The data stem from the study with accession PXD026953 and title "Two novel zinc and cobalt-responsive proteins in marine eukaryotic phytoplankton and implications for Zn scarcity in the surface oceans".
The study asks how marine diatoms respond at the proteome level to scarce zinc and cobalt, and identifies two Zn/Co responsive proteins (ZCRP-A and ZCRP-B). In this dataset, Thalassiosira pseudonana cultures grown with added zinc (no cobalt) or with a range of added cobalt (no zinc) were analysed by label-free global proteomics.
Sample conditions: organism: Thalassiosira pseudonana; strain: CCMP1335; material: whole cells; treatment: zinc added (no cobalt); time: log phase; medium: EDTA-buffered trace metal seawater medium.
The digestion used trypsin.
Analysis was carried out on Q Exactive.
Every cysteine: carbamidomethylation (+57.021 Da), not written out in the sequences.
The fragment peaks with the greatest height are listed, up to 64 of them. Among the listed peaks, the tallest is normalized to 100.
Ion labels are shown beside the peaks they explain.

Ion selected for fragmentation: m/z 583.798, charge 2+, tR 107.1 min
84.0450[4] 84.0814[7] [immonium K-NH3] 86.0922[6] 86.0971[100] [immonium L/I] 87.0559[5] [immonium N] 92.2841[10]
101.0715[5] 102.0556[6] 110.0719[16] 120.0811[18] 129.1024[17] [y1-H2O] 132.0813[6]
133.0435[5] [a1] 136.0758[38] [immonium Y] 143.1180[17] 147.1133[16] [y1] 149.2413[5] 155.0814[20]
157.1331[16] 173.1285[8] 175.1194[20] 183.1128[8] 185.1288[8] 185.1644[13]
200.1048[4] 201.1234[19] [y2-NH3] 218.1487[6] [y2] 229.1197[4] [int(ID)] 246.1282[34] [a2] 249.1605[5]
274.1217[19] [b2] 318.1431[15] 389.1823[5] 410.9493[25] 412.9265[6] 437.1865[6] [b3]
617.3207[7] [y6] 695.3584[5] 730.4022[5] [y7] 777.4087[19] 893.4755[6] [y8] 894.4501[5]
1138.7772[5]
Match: CLYLGNIDAK
Certainty: likely, 65%
Competing matches: CIYLGNIDAK (unlikely, 30%)
The I/L forms fit the peaks equally well.